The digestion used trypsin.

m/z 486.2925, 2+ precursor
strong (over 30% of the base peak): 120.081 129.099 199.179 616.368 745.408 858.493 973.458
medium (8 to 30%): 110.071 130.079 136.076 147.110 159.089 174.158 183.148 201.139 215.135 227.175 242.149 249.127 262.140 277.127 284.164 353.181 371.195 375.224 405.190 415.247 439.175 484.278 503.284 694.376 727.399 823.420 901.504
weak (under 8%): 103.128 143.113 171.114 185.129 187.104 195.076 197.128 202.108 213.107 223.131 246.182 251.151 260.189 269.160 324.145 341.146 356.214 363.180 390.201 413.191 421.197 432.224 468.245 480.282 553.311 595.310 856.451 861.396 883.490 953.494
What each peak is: 147.110: y1 +K, 262.140: y2 +D, 375.224: y3 +I, 503.284: y4 +Q, 616.368: y5 +L, 745.408: y6 +E, 858.493: y7 +L, 227.175: b2 +LL, 356.214: b3 +E, 727.399: y6-H2O, 199.179: a2, 242.149: internal LQ, 353.181: internal ELQ-H2O, 371.195: internal ELQ, 484.278: internal LELQ
Candidate: LLELQIDK
Probability: 0.99
Monoisotopic mass: 970.5699 Da | Mass error: +0.6 ppm | Observed mass: 970.570 Da